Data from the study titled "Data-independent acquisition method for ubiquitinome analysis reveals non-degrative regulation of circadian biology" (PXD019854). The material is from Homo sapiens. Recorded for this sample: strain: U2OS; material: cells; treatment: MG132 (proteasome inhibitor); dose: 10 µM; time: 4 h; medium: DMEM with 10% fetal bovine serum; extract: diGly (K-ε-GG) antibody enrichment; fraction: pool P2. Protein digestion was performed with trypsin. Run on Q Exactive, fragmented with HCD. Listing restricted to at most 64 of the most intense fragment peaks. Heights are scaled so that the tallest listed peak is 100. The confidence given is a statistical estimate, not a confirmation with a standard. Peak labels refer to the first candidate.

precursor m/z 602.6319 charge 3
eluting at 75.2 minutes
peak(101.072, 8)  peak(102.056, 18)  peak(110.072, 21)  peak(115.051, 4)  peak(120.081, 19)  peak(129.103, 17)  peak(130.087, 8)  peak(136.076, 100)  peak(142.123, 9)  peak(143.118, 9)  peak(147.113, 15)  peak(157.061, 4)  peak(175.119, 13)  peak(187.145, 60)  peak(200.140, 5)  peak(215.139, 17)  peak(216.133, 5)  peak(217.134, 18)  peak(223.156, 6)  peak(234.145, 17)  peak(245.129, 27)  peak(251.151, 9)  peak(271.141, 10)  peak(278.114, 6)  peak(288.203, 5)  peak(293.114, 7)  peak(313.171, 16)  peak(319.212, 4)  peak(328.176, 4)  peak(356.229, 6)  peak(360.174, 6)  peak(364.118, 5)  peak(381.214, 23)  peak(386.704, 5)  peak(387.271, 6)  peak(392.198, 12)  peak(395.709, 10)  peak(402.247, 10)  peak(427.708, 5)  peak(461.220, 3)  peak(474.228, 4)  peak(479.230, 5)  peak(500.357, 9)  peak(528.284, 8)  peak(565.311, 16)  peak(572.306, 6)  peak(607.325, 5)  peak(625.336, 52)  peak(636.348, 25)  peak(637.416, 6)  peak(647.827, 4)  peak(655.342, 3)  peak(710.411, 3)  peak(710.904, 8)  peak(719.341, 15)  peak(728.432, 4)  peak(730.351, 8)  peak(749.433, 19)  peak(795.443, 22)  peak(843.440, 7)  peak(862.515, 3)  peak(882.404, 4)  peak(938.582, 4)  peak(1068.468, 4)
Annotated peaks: 147.11 [y(1) +K]; 234.15 [y(2) +S]; 381.21 [y(3) +F]; 528.28 [y(4) +F]; 625.34 [y(5) +P]; 313.17 [y(5)++]; 795.44 [y(7) +GL]; 356.23 [b(2) +LK(gg)]; 572.31 [b(4) +TD]; 719.34 [b(5) +M(ox)]; 360.17 [b(5)++]; 882.40 [b(6) +Y]; 1068.47 [b(8) +EG]; 129.10 [y(1)-H2O]; 130.09 [y(1)-NH3]; 216.13 [y(2)-H2O]; 607.33 [y(5)-H2O]; 655.34 [b(5)-CH4SO]; 217.13 [int PF-CO]; 245.13 [int PF]; 293.11 [int YE]; 364.12 [int TDM(ox)]; 392.20 [int PFF]; 479.23 [int PFFS]; 102.06 [immonium E]; 120.08 [immonium F]; 136.08 [immonium Y]
Best match: LK(gg)TDM(ox)YEGLPFFSK, 99%
Modified residues: a diglycine remnant of ubiquitin on K2 and oxidation on M5
Elemental formula: C83H124N18O25S
Intensity explained: 56%
Protein: Calcium-independent phospholipase A2-gamma (PNPLA8, Q9NP80)
Position in protein: 768-781
Protein's organism: Homo sapiens
Observed mass: 1804.874 Da